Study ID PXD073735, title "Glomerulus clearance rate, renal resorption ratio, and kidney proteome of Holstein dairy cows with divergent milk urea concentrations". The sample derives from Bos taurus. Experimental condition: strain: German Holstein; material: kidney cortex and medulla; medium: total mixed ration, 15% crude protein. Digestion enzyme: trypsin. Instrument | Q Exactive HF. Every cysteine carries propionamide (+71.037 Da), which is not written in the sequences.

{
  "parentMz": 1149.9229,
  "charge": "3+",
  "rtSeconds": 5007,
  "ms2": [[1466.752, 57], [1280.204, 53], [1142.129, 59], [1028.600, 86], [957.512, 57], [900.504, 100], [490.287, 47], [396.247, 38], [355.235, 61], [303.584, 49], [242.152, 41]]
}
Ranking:
- ILQM[Oxidation]EEEYIQQLCEDIIQLKPDVVITEK 90%
Molecular formula: C152H251N35O51S2
Theoretical neutral mass: 3446.7565 Da
Error: -2.8 ppm
Bond coverage: 7 of 27
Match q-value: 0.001
Protein: T-complex protein 1 subunit gamma (CCT3, Q3T0K2)
Organism: Bos taurus
Order not fixed by the main ion series: I1-Q3, M4-E7, Y8-I9, Q10-L12, C13-L19, P21-V24, I25-K28
Ions assigned:
- 490.287: y4+
- 900.504: y8+
- 1028.600: y9+
- 957.512: y16++
- 1142.129: y19++
- 1280.204: y21++
- 355.235: b3+
- 242.152: int(LQ)